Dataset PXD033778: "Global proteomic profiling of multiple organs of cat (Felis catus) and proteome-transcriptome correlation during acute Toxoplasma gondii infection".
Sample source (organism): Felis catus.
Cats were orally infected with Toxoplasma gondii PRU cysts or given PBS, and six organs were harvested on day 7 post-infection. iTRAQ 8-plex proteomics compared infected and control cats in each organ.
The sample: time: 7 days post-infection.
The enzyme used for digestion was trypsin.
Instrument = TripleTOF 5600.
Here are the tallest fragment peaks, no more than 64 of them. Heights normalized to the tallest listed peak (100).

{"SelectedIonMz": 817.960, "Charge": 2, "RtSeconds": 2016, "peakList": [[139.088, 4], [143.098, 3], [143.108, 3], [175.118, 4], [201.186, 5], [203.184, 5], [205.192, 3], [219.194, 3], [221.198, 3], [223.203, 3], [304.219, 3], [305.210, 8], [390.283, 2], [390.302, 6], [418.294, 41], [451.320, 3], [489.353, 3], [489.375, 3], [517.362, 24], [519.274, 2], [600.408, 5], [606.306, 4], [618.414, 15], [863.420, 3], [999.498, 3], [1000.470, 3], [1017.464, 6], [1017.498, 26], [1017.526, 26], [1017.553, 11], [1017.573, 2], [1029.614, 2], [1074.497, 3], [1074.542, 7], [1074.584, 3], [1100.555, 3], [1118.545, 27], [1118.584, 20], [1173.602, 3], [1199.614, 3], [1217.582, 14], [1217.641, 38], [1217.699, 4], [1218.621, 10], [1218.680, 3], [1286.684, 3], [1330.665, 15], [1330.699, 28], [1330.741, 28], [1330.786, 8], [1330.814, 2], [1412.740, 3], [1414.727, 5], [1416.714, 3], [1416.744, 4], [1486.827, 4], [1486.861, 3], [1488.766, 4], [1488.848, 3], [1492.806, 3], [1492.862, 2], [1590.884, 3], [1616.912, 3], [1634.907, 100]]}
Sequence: [iTRAQ8plex]-LVTPGGTVSWTGR
How sure: 99%
Molecular formula: C66[13C]7H119N20[15N]O21
Bond coverage: 7 of 12
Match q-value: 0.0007
Species: Felis catus
Neutral mass: 1633.905 Da
Assignments: 1634.907 [p], 418.294 [b1], 1217.641 [y12], 1118.545 [y11], 1017.498 [y10], 517.362 [b2], 618.414 [b3], 305.210 [cleaved tag], 390.302 [a1], 600.408 [b3-H2O], 606.306 [y5], 175.118 [y1], 1100.555 [y11-H2O], 999.498 [y10-H2O], 489.375 [a2], 1000.470 [y10-NH3], 1199.614 [y12-H2O], 863.420 [y8], 1029.614 [b8], 519.274 [y4]